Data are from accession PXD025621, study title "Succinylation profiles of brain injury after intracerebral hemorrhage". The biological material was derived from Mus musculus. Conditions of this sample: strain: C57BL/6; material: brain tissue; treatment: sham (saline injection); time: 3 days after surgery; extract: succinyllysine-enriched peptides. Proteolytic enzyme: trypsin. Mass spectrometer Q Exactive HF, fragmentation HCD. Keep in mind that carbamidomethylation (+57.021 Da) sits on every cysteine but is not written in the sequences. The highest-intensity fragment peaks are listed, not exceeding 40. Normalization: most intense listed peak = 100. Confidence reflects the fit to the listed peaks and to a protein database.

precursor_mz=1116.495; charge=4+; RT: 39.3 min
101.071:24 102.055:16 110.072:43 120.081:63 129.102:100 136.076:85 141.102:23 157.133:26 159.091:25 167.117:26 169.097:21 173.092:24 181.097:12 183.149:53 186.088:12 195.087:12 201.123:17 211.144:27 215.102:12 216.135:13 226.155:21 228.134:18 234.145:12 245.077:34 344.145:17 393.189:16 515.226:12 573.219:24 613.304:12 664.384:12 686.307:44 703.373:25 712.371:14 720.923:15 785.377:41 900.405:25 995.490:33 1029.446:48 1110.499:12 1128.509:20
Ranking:
* HGCAFLVDEVQTGGGCTGK[Succinyl]FWAHEHWGLDDPADVMTFSK, 0.90
Chemical formula: C197H280N52O62S3
Share of listed intensity explained: 67%
From protein: 4-aminobutyrate aminotransferase, mitochondrial (Abat, P61922)
Species: Mus musculus
Residues the ladder does not order: H1-G2, C3-F5, Q11-D29, P31-D33, M35-F37, S38-K39
Peak identities:
immonium Q	101.07
immonium E	102.06
immonium H	110.07
immonium F	120.08
y1-H2O	129.10
int PA-CO	141.10
immonium W	159.09
int PA	169.10
b2	195.09
int VD	215.10
y2-H2O	216.14
int VQ	228.13
y2	234.15
int DE	245.08
int VDE	344.15
b7++	393.19
b9++	515.23
b5	573.22
y5	613.30
b6	686.31
y6	712.37
b7	785.38
b8	900.41
y9	995.49
b9	1029.45
y10	1110.50
b10	1128.51